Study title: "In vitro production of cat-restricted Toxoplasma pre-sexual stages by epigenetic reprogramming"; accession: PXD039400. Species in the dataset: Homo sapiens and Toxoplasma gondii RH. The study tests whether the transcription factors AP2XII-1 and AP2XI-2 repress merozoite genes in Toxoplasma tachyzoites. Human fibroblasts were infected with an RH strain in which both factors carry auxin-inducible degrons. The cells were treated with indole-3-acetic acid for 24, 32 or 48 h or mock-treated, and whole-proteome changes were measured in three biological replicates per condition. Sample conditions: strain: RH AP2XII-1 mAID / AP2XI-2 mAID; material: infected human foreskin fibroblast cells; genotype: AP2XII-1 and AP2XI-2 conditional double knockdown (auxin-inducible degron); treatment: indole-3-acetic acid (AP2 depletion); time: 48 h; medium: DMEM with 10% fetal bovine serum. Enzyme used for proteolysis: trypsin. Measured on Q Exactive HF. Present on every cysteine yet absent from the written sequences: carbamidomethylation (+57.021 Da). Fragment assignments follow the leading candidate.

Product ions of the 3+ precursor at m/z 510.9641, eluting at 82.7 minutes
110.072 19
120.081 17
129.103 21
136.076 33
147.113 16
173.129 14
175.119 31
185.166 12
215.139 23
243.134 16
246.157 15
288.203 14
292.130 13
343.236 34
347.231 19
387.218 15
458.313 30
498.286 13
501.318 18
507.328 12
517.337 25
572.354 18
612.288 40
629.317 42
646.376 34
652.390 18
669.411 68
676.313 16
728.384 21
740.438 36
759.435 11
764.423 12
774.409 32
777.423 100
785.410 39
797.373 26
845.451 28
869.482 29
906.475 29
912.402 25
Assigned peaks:
* 175.119 = y1 +R
* 246.157 = y2 +A
* 501.318 = y5 +AAL
* 572.354 = y6 +A
* 669.411 = y7 +P
* 740.438 = y8 +A
* 869.482 = y9 +E
* 652.390 = y7-NH3
* 507.328 = b5-H2O
* 774.409 = b7-NH3
* 387.218 = b7-H2O++
* 845.451 = b8-NH3
* 110.072 = Imm-H
Ranked matches:
1. QAVLLHEAPAAALAR, high, 99%
Mods: none
Formula: C68H115N21O19
Theoretical neutral mass: 1529.8678 Da
Precursor error: +1.7 ppm
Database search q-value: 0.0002
Measured neutral mass: 1529.870 Da